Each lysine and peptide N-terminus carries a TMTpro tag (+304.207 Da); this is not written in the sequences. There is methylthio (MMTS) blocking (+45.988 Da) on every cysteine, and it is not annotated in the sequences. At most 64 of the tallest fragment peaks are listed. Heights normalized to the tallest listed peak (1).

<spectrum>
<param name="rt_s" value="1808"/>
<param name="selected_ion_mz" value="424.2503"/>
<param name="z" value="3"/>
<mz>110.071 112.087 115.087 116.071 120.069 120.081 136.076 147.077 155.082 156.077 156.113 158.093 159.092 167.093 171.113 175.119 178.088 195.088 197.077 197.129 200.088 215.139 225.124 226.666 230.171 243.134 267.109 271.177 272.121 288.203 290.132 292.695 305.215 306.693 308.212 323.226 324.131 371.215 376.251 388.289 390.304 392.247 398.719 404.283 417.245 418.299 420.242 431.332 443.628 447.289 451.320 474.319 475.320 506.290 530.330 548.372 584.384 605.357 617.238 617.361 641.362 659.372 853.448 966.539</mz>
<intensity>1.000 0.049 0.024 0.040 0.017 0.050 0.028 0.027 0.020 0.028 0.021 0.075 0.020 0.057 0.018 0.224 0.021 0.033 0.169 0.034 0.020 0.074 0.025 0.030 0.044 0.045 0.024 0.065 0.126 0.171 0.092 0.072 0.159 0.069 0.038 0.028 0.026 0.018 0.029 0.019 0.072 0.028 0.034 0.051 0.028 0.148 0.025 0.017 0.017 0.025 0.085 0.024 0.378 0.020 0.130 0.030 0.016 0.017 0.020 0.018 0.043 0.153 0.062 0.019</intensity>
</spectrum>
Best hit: LGHELELR, secure, 99%
Modifications: only the fixed ones
Calculated monoisotopic mass: 1269.7366 Da
Matched intensity: 69%
Bond coverage: 7 of 7
Protein: Spectrin beta chain, non-erythrocytic 2 (SPTBN2, O15020)
Protein positions: 1573-1580
Taxon: Homo sapiens
Peak labels: [(110.071, "imm H"), (112.087, "imm R-NH3"), (158.093, "y1-NH3"), (167.093, "int(GH-CO)"), (175.119, "y1"), (195.088, "int(GH)"), (215.139, "int(EL-CO)"), (225.124, "int(EL-H2O)"), (243.134, "int(EL)"), (267.109, "int(HE)"), (271.177, "y2-NH3"), (288.203, "y2"), (305.215, "intact tag"), (306.693, "b3^2"), (324.131, "int(GHE)"), (371.215, "b4^2"), (390.304, "a1"), (398.719, "y6^2"), (417.245, "y3"), (418.299, "b1"), (475.320, "b2"), (530.330, "y4"), (584.384, "a3"), (641.362, "y5-H2O"), (659.372, "y5"), (853.448, "y7")]

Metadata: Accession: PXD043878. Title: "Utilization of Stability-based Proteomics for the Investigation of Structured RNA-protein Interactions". Organism(s): Homo sapiens. Conditions of this sample: strain: LNCaP; material: nuclear lysate. Digestion protease: trypsin. The instrument was Orbitrap Exploris 480, and the fragmentation method was HCD.